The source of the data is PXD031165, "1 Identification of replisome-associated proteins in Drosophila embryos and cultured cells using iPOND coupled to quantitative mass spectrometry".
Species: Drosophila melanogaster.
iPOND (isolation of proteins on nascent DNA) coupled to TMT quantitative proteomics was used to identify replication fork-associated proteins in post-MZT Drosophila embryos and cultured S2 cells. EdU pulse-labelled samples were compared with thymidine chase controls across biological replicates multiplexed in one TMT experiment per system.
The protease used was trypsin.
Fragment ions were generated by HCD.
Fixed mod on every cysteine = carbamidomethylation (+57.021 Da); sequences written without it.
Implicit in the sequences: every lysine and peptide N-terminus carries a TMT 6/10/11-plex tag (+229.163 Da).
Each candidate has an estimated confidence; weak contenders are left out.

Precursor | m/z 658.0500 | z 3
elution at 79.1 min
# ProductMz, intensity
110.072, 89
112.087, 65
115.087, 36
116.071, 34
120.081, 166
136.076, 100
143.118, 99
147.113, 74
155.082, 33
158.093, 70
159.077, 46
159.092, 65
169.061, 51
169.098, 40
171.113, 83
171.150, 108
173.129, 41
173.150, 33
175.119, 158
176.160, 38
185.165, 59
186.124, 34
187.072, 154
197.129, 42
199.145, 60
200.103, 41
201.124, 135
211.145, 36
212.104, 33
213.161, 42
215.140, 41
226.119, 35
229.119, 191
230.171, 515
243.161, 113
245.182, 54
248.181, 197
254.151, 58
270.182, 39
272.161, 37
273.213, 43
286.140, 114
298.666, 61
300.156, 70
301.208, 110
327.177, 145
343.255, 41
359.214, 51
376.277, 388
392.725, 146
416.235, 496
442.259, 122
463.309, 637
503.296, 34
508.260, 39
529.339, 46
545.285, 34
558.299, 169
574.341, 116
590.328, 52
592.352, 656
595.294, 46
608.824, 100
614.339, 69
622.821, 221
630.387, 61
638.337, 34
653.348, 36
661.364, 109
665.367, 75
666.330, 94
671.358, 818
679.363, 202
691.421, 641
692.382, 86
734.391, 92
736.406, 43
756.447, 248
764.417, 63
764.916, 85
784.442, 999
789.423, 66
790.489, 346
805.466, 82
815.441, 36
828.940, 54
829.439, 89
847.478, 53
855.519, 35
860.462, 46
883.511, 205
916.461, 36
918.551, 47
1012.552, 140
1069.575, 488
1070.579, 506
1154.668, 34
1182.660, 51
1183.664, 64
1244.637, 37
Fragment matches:
- y1 +K, 376.277
- y2 +S, 463.309
- y3 +E, 592.352
- y4 +V, 691.421
- y5 +V, 790.489
- b1 +A, 301.208
- b2 +D, 416.235
- b4 +PT, 614.339
- b5 +G, 671.358
- b6 +L, 784.442
- b7 +V, 883.511
- b8 +E, 1012.552
- b9 +G, 1069.575
- b10 +I, 1182.660
- y3-H2O, 574.341
- b5-H2O, 653.348
- a1, 273.213
- a6, 756.447
- a7, 855.519
- a10, 1154.668
- internal GL-CO, 143.118
- internal TG, 159.077
- internal EG-H2O, 169.061
- internal GL, 171.113
- internal VV-CO, 171.150
- internal LV-CO, 185.165
- internal EG, 187.072
- internal VV, 199.145
- internal VE-CO, 201.124
- internal LV, 213.161
- internal VE, 229.119
- internal TGL-H2O, 254.151
- internal GLV, 270.182
- internal TGL, 272.161
- internal VEG, 286.140
- internal EGI, 300.156
- intact tag, 230.171
- b9 iso1, 1070.579
- b10 iso1, 1183.664
Best candidate: ADPTGLVEGIVVESK - 0.99
Formula: C82[13C]8H152N18[15N]2O28
Calculated mass: 1971.1294 Da
Precursor error: -0.6 ppm
Share of listed intensity explained: 67%
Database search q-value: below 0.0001
Protein: RE37995p (mIF2, Q8MS23)
Location: 331-345
Measured neutral mass: 1971.128 Da